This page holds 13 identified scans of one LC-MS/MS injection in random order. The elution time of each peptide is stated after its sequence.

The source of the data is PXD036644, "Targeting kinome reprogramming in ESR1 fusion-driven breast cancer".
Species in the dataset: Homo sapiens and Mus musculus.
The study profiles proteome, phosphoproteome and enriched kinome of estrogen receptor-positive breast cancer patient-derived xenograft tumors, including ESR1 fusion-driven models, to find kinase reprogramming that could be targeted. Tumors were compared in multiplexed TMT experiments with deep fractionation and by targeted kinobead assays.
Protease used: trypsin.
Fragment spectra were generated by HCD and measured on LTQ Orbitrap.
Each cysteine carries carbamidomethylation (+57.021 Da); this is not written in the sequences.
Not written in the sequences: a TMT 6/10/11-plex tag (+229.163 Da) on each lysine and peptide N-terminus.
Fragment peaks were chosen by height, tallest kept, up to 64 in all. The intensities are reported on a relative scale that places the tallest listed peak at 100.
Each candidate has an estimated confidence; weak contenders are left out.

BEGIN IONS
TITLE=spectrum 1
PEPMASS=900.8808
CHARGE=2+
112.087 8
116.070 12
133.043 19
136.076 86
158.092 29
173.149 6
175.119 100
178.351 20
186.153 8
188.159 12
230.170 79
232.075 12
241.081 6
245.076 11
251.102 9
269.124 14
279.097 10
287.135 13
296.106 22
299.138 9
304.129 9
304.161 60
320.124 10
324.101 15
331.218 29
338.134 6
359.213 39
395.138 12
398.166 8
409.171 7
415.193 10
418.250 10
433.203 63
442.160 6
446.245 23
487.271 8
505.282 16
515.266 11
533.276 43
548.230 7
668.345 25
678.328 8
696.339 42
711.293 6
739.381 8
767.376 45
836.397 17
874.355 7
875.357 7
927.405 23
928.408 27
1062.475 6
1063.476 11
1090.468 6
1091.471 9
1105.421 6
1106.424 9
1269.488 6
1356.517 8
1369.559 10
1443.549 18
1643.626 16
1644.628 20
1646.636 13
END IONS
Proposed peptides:
* ESSYACYYDEER	0.99
Peaks accounted for: y1 = 175.119 | y2 = 304.161 | y3 = 433.203 | y4 = 548.230 | y5 = 711.293 | y6 = 874.355 | y8 = 1105.421 | b1 = 359.213 | b2 = 446.245 | b3 = 533.276 | b4 = 696.339 | b5 = 767.376 | b6 = 927.405 | b7 = 1090.468 | y1-NH3 = 158.092 | y2-NH3 = 287.135 | y3-H2O = 415.193 | b3-H2O = 515.266 | b4-H2O = 678.328 | a1 = 331.218 | a2 = 418.250 | a3 = 505.282 | a4 = 668.345 | a5 = 739.381 | a7 = 1062.475 | internal-AC = 232.075 | internal-DE = 245.076 | internal-SY = 251.102 | internal-YD = 279.097 | internal-CY-CO = 296.106 | internal-SSY-H2O = 320.124 | internal-CY = 324.101 | internal-SSY = 338.134 | internal-YAC = 395.138 | internal-SSYA = 409.171 | internal-YYD = 442.160 | imm(R-NH3) = 112.087 | imm(C(cam)) = 133.043 | imm(Y) = 136.076 | whole tag = 230.170 | y6 isotope = 875.357 | b6 isotope = 928.408
RT: 40.9 min

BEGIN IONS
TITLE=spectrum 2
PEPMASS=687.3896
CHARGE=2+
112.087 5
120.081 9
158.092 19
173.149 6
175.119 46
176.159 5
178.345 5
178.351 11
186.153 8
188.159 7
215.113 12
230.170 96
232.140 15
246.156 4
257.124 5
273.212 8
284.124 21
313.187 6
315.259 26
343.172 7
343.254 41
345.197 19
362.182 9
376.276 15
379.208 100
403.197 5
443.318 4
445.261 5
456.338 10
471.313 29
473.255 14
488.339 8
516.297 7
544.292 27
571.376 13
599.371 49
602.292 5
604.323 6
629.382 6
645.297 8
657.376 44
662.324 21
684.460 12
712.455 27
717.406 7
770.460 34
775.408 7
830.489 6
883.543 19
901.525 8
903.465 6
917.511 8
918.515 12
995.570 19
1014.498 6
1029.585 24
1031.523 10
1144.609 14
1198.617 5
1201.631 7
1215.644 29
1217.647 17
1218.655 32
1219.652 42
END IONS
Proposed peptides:
* DQALILMNAR	0.99
Peaks accounted for: y1 = 175.119 | y2 = 246.156 | y5 = 604.323 | y6 = 717.406 | y7 = 830.489 | y8 = 901.525 | y9 = 1029.585 | b1 = 345.197 | b2 = 473.255 | b3 = 544.292 | b4 = 657.376 | b5 = 770.460 | b6 = 883.543 | y1-NH3 = 158.092 | y3-NH3 = 343.172 | a2 = 445.261 | a3 = 516.297 | a4 = 629.382 | internal-QAL = 313.187 | imm(R-NH3) = 112.087 | whole tag = 230.170
Likely interfering peptide: LQQLPADFGR/2 at m/z 687.39, with y2 = 232.140 | y3 = 379.208 | b2 = 471.313 | b3 = 599.371 | y6 = 662.324 | b4 = 712.455 | y7 = 775.408 | y8 = 903.465 | b7 = 995.570 | y9 = 1031.523
RT: 61.8 min

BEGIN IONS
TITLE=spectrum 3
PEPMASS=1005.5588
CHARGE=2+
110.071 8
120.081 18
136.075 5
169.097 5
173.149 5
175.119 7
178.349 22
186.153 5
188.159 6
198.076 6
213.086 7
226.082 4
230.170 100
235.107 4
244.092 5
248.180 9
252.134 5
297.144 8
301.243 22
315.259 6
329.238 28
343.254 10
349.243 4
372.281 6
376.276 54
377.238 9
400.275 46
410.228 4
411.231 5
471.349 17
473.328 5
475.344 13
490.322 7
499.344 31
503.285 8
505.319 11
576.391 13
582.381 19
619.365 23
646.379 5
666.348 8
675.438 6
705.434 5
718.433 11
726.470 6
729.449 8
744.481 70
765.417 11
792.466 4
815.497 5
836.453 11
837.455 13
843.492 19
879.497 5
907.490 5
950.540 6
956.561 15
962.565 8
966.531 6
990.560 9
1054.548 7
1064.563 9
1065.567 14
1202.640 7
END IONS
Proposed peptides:
* VAVM(+15.99)FNFPDPATVK	0.99
Peaks accounted for: y1 = 376.276 | y2 = 475.344 | y3 = 576.391 | y5 = 744.481 | y7 = 956.561 | b1 = 329.238 | b2 = 400.275 | b3 = 499.344 | b4 = 646.379 | b6 = 907.490 | y5-H2O = 726.470 | b4-CH4SO = 582.381 | b5-CH4SO = 729.449 | b6-CH4SO = 843.492 | b7-CH4SO = 990.560 | b9-CH4SO = 1202.640 | a1 = 301.243 | a2 = 372.281 | a3 = 471.349 | a6 = 879.497 | internal-PA = 169.097 | internal-PD = 213.086 | imm(F) = 120.081 | whole tag = 230.170
RT: 90.5 min

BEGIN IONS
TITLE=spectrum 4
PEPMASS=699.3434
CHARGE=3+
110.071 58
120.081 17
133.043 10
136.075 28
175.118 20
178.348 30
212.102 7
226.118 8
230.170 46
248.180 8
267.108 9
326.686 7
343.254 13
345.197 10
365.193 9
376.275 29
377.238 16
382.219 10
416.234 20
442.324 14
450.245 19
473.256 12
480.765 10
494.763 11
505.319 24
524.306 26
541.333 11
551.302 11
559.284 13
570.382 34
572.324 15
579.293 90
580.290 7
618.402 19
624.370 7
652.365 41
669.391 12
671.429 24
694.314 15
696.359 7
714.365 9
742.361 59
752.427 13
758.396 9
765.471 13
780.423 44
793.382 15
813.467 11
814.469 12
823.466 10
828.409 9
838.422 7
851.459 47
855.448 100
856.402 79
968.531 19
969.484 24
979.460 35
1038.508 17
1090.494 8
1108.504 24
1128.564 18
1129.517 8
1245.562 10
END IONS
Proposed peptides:
* FFQQAHEWVDEGFAR	0.99
Peaks accounted for: y1 = 175.118 | y4 = 450.245 | y5 = 579.293 | y6 = 694.314 | y7 = 793.382 | y8 = 979.460 | y9 = 1108.504 | y10 = 1245.562 | b1 = 377.238 | b2 = 524.306 | b3 = 652.365 | b4 = 780.423 | b5 = 851.459 | b6++ = 494.763 | b7++ = 559.284 | y9-H2O = 1090.494 | a3 = 624.370 | a4 = 752.427 | a5 = 823.466 | imm(H) = 110.071 | imm(F) = 120.081 | whole tag = 230.170
Likely interfering peptide: DQVQISTGSALFIEK/3 at m/z 698.73, with y1 = 376.275 | b2 = 473.256 | y2 = 505.319 | b3 = 572.324 | y3 = 618.402 | y4 = 765.471 | b5 = 813.467
RT: 79.1 min

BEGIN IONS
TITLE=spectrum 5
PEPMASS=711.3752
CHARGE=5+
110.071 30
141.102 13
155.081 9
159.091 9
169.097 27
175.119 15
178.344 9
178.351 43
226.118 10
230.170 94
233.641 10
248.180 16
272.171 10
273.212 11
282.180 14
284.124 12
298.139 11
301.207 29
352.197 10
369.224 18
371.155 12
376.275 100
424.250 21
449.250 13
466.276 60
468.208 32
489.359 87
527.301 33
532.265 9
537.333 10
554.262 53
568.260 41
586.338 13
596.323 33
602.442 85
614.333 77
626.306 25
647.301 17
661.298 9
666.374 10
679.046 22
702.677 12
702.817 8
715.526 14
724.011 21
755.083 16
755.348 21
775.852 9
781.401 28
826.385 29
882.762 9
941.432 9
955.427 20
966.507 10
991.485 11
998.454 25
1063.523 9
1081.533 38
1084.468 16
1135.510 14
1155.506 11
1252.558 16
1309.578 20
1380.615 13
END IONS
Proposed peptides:
* GHIEDCGHWTQM(+15.99)DKPTEVNQILIK	0.99
Peaks accounted for: y1 = 376.275 | y2 = 489.359 | y3 = 602.442 | y4 = 715.526 | b2 = 424.250 | b3 = 537.333 | b4 = 666.374 | b5 = 781.401 | b6 = 941.432 | b7 = 998.454 | b8 = 1135.510 | b8++ = 568.260 | b9++ = 661.298 | b11++ = 775.852 | b14+++ = 724.011 | b10-H2O++ = 702.817 | imm(H) = 110.071 | imm(W) = 159.091 | whole tag = 230.170
RT: 61.0 min

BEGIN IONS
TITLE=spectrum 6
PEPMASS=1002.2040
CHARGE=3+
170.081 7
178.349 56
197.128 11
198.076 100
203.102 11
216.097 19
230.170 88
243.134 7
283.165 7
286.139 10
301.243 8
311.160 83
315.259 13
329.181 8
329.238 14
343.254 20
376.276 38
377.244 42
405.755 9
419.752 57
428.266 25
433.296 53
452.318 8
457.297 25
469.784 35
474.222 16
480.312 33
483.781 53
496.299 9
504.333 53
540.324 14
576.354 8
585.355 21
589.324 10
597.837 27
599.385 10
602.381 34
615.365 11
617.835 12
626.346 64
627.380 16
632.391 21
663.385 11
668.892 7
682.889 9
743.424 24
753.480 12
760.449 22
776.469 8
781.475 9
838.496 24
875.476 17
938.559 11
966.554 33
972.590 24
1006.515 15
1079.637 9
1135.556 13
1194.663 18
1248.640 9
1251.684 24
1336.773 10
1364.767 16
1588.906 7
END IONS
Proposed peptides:
* VQQM(+15.99)IGQIDGLISQLEMDQQAGK	0.90
Peaks accounted for: y1 = 376.276 | y2 = 433.296 | y3 = 504.333 | y4 = 632.391 | y5 = 760.449 | y6 = 875.476 | y7 = 1006.515 | y8 = 1135.556 | y9 = 1248.640 | b1 = 329.238 | b2 = 457.297 | b3 = 585.355 | y4-NH3 = 615.365 | y5-NH3 = 743.424 | b5-CH4SO = 781.475 | b6-CH4SO = 838.496 | b7-CH4SO = 966.554 | b8-CH4SO = 1079.637 | b9-CH4SO = 1194.663 | b10-CH4SO = 1251.684 | b11-CH4SO = 1364.767 | a1 = 301.243 | internal-IDG = 286.139 | internal-ISQ = 329.181 | whole tag = 230.170
RT: 87.7 min

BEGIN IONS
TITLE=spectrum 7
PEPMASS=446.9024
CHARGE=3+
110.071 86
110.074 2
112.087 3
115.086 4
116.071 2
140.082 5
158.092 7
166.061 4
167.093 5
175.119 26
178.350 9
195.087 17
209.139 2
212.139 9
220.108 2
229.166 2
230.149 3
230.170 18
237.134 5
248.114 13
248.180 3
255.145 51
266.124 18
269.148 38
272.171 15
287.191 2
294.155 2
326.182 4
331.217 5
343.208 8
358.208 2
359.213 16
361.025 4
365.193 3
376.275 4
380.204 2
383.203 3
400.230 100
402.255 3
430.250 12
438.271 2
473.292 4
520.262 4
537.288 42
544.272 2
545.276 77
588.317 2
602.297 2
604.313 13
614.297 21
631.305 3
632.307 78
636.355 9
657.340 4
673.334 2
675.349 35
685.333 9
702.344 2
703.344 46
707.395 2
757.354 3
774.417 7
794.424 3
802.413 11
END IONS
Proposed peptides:
* EADSAVHGAPR	0.99
Peaks accounted for: y1 = 175.119 | y2 = 272.171 | y3 = 343.208 | y4 = 400.230 | y5 = 537.288 | y5++ = 269.148 | y6 = 636.355 | y7 = 707.395 | y8 = 794.424 | b1 = 359.213 | b2 = 430.250 | b3 = 545.276 | b4 = 632.307 | b5 = 703.344 | b6 = 802.413 | y1-NH3 = 158.092 | y2-NH3 = 255.145 | y3-NH3 = 326.182 | y4-NH3 = 383.203 | y5-NH3 = 520.262 | b4-H2O = 614.297 | b5-H2O = 685.333 | a1 = 331.217 | a2 = 402.255 | a4 = 604.313 | a5 = 675.349 | a6 = 774.417 | internal-HG-CO = 167.093 | internal-HG = 195.087 | internal-VH-CO = 209.139 | internal-VH = 237.134 | internal-HGA = 266.124 | internal-VHG = 294.155 | internal-AVHG = 365.193 | imm(H) = 110.071 | imm(R-NH3) = 112.087 | whole tag = 230.170
RT: 23.8 min

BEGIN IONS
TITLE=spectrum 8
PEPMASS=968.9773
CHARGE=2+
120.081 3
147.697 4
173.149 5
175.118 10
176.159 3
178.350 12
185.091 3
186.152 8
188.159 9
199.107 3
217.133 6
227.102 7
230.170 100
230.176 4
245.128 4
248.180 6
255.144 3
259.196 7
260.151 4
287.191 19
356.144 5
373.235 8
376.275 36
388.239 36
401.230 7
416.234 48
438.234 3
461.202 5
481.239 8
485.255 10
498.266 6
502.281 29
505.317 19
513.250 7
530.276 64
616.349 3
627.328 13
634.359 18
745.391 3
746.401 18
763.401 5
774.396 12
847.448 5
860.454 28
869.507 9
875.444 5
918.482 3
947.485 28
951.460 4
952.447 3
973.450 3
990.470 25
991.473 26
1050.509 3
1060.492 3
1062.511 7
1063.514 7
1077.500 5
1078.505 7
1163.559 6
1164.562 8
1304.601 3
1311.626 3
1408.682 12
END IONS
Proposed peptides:
* GENPFTDSPEEEK	0.99
Peaks accounted for: y1 = 376.275 | y2 = 505.317 | y3 = 634.359 | y4 = 763.401 | y5 = 860.454 | y6 = 947.485 | y7 = 1062.511 | y8 = 1163.559 | b1 = 287.191 | b2 = 416.234 | b3 = 530.276 | b4 = 627.328 | b5 = 774.396 | b6 = 875.444 | b7 = 990.470 | b8 = 1077.500 | y3-H2O = 616.349 | y4-H2O = 745.391 | b3-NH3 = 513.250 | b7-NH3 = 973.450 | a1 = 259.196 | a2 = 388.239 | a3 = 502.281 | a5 = 746.401 | a6 = 847.448 | internal-SP = 185.091 | internal-PE-CO = 199.107 | internal-PF-CO = 217.133 | internal-PE = 227.102 | internal-PF = 245.128 | internal-PEE = 356.144 | internal-PFTD = 461.202 | imm(F) = 120.081 | whole tag = 230.170 | b7 isotope = 991.473 | y7 isotope = 1063.514 | y8 isotope = 1164.562
RT: 50.1 min

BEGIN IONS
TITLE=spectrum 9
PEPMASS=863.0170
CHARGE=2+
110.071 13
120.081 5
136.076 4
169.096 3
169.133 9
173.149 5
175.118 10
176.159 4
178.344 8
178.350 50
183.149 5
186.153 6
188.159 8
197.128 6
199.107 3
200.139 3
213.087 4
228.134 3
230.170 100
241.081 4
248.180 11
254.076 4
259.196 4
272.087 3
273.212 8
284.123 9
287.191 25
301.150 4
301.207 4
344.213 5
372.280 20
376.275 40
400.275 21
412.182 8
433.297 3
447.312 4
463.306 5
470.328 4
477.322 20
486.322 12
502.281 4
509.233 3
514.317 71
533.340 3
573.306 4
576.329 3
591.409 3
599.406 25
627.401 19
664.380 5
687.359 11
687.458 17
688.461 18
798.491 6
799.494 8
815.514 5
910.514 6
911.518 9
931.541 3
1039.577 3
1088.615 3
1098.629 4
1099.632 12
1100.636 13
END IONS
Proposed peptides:
* GINIPADQPITK	0.99
Peaks accounted for: y1 = 376.275 | y2 = 477.322 | y4 = 687.458 | y5 = 815.514 | y8 = 1098.629 | b1 = 287.191 | b2 = 400.275 | b3 = 514.317 | b4 = 627.401 | b7 = 910.514 | y5-NH3 = 798.491 | a1 = 259.196 | a2 = 372.280 | a3 = 486.322 | a4 = 599.406 | internal-PAD = 284.123 | internal-PADQ = 412.182 | internal-PADQP = 509.233 | whole tag = 230.170
RT: 63.2 min

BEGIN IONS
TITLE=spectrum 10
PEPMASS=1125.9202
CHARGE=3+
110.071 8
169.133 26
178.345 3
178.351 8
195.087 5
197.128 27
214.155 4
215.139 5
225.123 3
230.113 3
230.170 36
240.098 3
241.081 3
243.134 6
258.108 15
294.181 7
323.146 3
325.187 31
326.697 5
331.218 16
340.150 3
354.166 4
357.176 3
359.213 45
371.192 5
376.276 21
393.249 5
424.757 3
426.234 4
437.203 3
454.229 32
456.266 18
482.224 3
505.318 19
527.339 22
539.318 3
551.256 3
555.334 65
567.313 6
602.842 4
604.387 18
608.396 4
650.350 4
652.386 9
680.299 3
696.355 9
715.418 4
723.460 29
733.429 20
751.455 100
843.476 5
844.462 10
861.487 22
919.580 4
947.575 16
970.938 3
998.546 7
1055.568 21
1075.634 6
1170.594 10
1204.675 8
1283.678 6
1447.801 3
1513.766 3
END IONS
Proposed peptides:
* EPVPVPVQEIEIDSTTELDGHQEVEK	0.99
Peaks accounted for: y1 = 376.276 | y2 = 505.318 | y3 = 604.387 | y4 = 733.429 | y5 = 861.487 | y6 = 998.546 | y7 = 1055.568 | y8 = 1170.594 | y9 = 1283.678 | y11 = 1513.766 | b1 = 359.213 | b2 = 456.266 | b3 = 555.334 | b4 = 652.386 | b5 = 751.455 | b7 = 947.575 | b8 = 1075.634 | b9 = 1204.675 | y3-NH3++ = 294.181 | y4-H2O = 715.418 | y5-H2O = 843.476 | y5-NH3 = 844.462 | a1 = 331.218 | a3 = 527.339 | a5 = 723.460 | a7 = 919.580 | internal-PV-CO = 169.133 | internal-GH = 195.087 | internal-PV = 197.128 | internal-EI-CO = 215.139 | internal-EI-H2O = 225.123 | internal-QE-CO = 230.113 | internal-QE-H2O = 240.098 | internal-EI = 243.134 | internal-QE = 258.108 | internal-GHQ = 323.146 | internal-PVQ = 325.187 | internal-VQE = 357.176 | internal-QEI = 371.192 | internal-PVPV = 393.249 | internal-PVQE = 454.229 | internal-PVQEI = 567.313 | internal-PVPVQE = 650.350 | internal-PVQEIE = 696.355 | imm(H) = 110.071 | whole tag = 230.170
RT: 84.5 min

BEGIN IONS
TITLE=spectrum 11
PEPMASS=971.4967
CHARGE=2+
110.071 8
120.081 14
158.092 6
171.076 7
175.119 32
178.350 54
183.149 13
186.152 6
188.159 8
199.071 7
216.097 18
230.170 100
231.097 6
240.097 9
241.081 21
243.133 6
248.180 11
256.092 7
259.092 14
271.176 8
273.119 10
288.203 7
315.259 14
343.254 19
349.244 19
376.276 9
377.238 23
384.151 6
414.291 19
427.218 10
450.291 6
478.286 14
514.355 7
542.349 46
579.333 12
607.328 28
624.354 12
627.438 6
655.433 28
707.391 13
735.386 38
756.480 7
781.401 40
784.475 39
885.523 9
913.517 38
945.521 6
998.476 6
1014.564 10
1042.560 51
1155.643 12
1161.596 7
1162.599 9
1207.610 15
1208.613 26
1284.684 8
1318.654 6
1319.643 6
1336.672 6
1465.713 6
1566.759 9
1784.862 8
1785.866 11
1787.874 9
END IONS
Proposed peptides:
* FTEQPITDFCSVIR	0.99
Peaks accounted for: y1 = 175.119 | y2 = 288.203 | y6 = 781.401 | y10 = 1207.610 | b1 = 377.238 | b2 = 478.286 | b3 = 607.328 | b4 = 735.386 | b6 = 945.521 | b8 = 1161.596 | y1-NH3 = 158.092 | y2-NH3 = 271.176 | y11-NH3 = 1318.654 | a1 = 349.244 | a2 = 450.291 | a3 = 579.333 | a4 = 707.391 | internal-PITD = 427.218 | imm(F) = 120.081 | whole tag = 230.170 | b8 isotope = 1162.599
RT: 85.7 min

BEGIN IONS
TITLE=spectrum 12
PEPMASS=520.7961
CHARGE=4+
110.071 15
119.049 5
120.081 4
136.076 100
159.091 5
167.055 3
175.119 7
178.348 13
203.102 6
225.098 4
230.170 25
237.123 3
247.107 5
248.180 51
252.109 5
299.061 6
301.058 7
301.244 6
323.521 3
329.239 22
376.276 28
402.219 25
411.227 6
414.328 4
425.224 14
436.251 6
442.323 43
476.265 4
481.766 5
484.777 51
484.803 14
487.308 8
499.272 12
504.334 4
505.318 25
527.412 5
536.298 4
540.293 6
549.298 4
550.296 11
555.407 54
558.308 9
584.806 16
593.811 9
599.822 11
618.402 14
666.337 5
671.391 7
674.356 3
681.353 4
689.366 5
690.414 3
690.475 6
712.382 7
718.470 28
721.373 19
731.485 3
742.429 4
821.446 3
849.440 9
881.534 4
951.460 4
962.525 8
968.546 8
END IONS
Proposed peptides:
* GDPVGGHIHSYLLEK	0.99
Peaks accounted for: y1 = 376.276 | y2 = 505.318 | y3 = 618.402 | y4 = 731.485 | b2 = 402.219 | b3 = 499.272 | b6 = 712.382 | b7 = 849.440 | b7++ = 425.224 | b8 = 962.525 | b8++ = 481.766 | b9++ = 550.296 | b10++ = 593.811 | y2-H2O = 487.308 | b10-H2O++ = 584.806 | b11-H2O++ = 666.337 | a7 = 821.446 | internal-GGH = 252.109 | imm(H) = 110.071 | imm(Y) = 136.076 | whole tag = 230.170
RT: 52.9 min

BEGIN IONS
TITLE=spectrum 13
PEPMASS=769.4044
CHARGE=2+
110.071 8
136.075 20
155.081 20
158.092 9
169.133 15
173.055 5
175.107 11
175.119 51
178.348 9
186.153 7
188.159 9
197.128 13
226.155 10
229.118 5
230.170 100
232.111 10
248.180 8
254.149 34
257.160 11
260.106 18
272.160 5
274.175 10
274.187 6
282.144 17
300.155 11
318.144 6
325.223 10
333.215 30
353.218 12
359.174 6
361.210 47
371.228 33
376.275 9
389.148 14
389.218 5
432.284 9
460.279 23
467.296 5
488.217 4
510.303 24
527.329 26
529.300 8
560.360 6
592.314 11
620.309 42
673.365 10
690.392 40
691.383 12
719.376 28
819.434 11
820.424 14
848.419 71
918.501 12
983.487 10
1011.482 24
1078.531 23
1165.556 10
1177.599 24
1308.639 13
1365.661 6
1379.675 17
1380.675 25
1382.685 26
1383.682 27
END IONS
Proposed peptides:
* MVCVEYPGVVR	0.99
Peaks accounted for: y1 = 175.119 | y2 = 274.187 | y5 = 527.329 | y6 = 690.392 | y7 = 819.434 | y8 = 918.501 | y9 = 1078.531 | y10 = 1177.599 | b1 = 361.210 | b2 = 460.279 | b3 = 620.309 | b4 = 719.376 | b5 = 848.419 | b6 = 1011.482 | b8 = 1165.556 | y1-NH3 = 158.092 | y2-NH3 = 257.160 | y5-NH3 = 510.303 | y6-NH3 = 673.365 | a1 = 333.215 | a2 = 432.284 | a3 = 592.314 | a4 = 691.383 | a5 = 820.424 | a6 = 983.487 | internal-PG = 155.081 | internal-VE = 229.118 | internal-VC-CO = 232.111 | internal-PGV = 254.149 | internal-VC = 260.106 | internal-YPG = 318.144 | internal-PGVV = 353.218 | internal-VCV = 359.174 | internal-CVE = 389.148 | internal-VCVE = 488.217 | imm(Y) = 136.075 | whole tag = 230.170
RT: 63.4 min